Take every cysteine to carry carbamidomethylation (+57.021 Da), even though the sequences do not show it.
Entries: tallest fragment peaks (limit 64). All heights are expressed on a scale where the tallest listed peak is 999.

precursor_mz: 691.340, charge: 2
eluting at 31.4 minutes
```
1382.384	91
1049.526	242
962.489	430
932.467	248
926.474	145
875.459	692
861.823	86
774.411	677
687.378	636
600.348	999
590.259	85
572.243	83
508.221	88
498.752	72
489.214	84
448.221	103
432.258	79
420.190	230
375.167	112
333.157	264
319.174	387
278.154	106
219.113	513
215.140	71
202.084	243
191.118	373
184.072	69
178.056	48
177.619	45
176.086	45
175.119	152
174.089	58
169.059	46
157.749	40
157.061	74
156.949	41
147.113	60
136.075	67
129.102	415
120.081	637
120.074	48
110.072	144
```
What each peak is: 175.119 (y1); 319.174 (y3); 432.258 (y4); 600.348 (y6); 687.378 (y7); 774.411 (y8); 875.459 (y9); 962.489 (y10); 1049.526 (y11); 219.113 (b2); 333.157 (b3); 420.190 (b4); 489.214 (b5-H2O); 590.259 (b6-H2O); 191.118 (a2); 174.089 (NS-CO internal); 184.072 (NS-H2O internal); 202.084 (NS internal); 120.081 (imm. F)
Candidate: FANSSTSSPALGSR
P(correct): 0.99
Modifications: none
Formula: C57H92N18O22
Bond coverage: 10 of 13

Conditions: Sample organism: Homo sapiens. These are HCD spectra.